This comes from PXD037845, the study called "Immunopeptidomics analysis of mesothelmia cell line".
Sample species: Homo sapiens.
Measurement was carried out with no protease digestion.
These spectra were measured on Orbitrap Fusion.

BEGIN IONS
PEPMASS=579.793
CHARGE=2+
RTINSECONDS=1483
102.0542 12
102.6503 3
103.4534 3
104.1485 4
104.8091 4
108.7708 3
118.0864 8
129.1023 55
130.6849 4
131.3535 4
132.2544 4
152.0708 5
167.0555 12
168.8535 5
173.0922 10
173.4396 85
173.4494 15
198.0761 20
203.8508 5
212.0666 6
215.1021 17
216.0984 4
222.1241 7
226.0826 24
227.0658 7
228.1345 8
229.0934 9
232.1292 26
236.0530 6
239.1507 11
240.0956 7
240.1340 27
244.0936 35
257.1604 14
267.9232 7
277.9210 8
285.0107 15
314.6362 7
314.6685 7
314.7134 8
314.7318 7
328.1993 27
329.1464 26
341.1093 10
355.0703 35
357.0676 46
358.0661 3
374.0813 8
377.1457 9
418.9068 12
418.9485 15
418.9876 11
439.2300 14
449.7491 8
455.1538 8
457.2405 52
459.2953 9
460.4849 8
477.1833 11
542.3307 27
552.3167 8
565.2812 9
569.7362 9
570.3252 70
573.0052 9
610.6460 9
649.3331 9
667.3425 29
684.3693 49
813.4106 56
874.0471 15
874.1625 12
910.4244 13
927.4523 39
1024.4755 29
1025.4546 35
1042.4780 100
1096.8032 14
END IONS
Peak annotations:
102.0542: Imm-E
118.0864: y1
215.1021: y2-NH3
232.1292: y2
239.1507: b2-H2O
240.1340: b2-NH3
257.1604: b2
328.1993: b3
329.1464: y3-NH3
439.2300: b4-H2O
457.2405: b4
542.3307: a5
552.3167: b5-H2O
570.3252: b5
667.3425: b6-NH3
684.3693: b6
813.4106: b7
910.4244: b8-NH3
927.4523: b8
1024.4755: b9-NH3
Match: KQAEINENNV
Est. probability: 0.99
Other possibilities: n/a
Modified residues: none
Calculated monoisotopic mass: 1157.5677 Da
Backbone bonds with an ion: 8 of 9
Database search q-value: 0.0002
Precursor neutral mass: 1157.571 Da